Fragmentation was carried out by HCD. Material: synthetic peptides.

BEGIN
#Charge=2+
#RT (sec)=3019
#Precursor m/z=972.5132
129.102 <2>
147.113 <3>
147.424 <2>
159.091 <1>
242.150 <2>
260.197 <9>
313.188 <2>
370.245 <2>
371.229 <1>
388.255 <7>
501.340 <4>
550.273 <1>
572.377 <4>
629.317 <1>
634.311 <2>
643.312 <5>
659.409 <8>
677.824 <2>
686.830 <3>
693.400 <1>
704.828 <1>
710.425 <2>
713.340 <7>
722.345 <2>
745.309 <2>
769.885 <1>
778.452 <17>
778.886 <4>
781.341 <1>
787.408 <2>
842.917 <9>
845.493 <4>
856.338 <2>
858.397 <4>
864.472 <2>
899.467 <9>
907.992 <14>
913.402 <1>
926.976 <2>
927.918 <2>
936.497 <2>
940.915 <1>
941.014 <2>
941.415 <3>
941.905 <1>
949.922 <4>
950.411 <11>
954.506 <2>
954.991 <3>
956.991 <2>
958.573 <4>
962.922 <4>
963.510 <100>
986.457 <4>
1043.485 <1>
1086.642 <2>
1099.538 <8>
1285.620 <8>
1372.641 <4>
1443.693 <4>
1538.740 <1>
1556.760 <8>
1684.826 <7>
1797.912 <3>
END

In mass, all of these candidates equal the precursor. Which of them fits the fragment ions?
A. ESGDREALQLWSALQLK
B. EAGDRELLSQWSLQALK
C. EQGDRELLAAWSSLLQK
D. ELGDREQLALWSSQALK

ESGDREALQLWSALQLK, candidate A. b and y ions matched in the spectrum: 29 for A, 16 for B, 10 for C and 7 for D.

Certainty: 99%
Matched peaks:
147.113 → y1
260.197 → y2
388.255 → y3
501.340 → y4
572.377 → y5
659.409 → y6
845.493 → y7
958.573 → y8
1086.642 → y9
778.452 → y13 2+
864.472 → y15 2+
907.992 → y16 2+
745.309 → b7
858.397 → b8
986.457 → b9
1099.538 → b10
550.273 → b10 2+
1285.620 → b11
643.312 → b11 2+
1372.641 → b12
686.830 → b12 2+
1443.693 → b13
722.345 → b13 2+
1556.760 → b14
778.886 → b14 2+
1684.826 → b15
842.917 → b15 2+
1797.912 → b16
899.467 → b16 2+
129.102 → y1-H2O
370.245 → y3-H2O
371.229 → y3-NH3
634.311 → b11-H2O 2+
677.824 → b12-H2O 2+
713.340 → b13-H2O 2+
769.885 → b14-H2O 2+
963.510 → precursor-H2O 2+
242.150 → internal LQ
313.188 → internal ALQ
159.091 → W immonium